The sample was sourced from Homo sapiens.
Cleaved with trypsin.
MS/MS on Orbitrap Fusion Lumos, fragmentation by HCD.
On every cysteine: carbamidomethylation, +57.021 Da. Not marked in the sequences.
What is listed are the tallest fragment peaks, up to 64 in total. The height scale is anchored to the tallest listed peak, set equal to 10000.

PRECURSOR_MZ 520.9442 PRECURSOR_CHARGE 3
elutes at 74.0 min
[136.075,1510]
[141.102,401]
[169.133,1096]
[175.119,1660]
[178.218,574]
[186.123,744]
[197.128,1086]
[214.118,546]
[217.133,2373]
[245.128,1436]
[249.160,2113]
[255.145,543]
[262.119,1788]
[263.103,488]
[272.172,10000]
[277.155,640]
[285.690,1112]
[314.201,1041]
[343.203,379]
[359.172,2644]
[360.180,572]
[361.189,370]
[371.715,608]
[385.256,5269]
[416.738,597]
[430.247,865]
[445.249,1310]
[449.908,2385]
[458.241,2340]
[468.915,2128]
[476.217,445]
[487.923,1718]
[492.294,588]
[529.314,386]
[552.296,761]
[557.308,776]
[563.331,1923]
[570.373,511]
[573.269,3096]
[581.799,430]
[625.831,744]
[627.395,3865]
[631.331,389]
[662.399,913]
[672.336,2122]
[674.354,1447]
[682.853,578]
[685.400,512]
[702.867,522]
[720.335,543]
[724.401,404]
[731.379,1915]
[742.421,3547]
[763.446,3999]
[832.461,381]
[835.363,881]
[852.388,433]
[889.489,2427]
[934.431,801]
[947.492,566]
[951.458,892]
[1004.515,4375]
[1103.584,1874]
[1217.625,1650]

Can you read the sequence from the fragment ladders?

Taking the precursor at m/z 520.9442 with its charge of 3+, we get a neutral mass of 1559.811 Da.

y ladder (C-terminus first), start = water + proton (19.018):
y1 175.119: +156.101 = R
y2 272.172: +97.053 = P
y3 385.256: +113.084 = L/I
y(n) 627.395: +242.139 = a gap that fits E + L/I, or K + N (order open)
y(n) 742.421: +115.026 = D
y(n) 889.489: +147.068 = F
y(n) 1004.515: +115.026 = D
y(n) 1103.584: +99.069 = V
y(n) 1217.625: +114.041 = N
Beyond the last y ion, up to the whole peptide (MH+): 343.19 = a stretch that the mass alone does not identify

From the N-terminus, the b series, with one proton (1.007) as its origin:
b2 197.128: +196.121 = a gap that fits P + V (order open)
b4 458.241: +261.113 = a gap that fits F + N (order open)
b5 557.308: +99.067 = V
b6 672.336: +115.028 = D
b8 934.431: +262.095 = a gap that fits D + F, or M + M (order open)

Between the cleavages of b 197.128 and y 1217.625, by the precursor mass: 147.07 = F

What the steps support is {196.121}FNVDFD{242.139}LPR; they leave the rest open. I and L are not distinguished.

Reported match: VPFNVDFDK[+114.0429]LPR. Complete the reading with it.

- VP: calculated 196.121, observed 196.121
- K[+114.0429]: calculated 242.138, observed 242.139
Calculated mass 1559.810 Da; observed 1559.811 Da.

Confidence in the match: near certain, 99%
Explained peaks: 169.13 (a2+) | 175.12 (y1+) | 186.12 (int NV-CO) | 197.13 (b2+) | 214.12 (int NV) | 217.13 (int PF-CO) | 245.13 (int PF) | 255.15 (y2-NH3+) | 262.12 (int FN) | 263.10 (int DF) | 272.17 (y2+) | 314.20 (y4++) | 359.17 (int PFN) | 361.19 (int FNV) | 371.72 (y5++) | 385.26 (y3+) | 430.25 (a4+) | 445.25 (y6++) | 458.24 (b4+) | 476.22 (int FNVD) | 487.92 (y11+++) | 529.31 (a5+) | 552.30 (y8++) | 557.31 (b5+) | 573.27 (int PFNVD) | 627.40 (y4+) | 672.34 (b6+) | 682.85 (y10++) | 720.34 (int PFNVDF) | 731.38 (y11++) | 742.42 (y5+) | 889.49 (y6+) | 934.43 (b8+) | 1004.52 (y7+) | 1103.58 (y8+) | 1217.63 (y9+)
Probable co-eluting peptide: YLTVAAVFR (2+), giving 277.16 (b2+) | 492.29 (y4+) | 563.33 (y5+) | 662.40 (y6+) | 763.45 (y7+)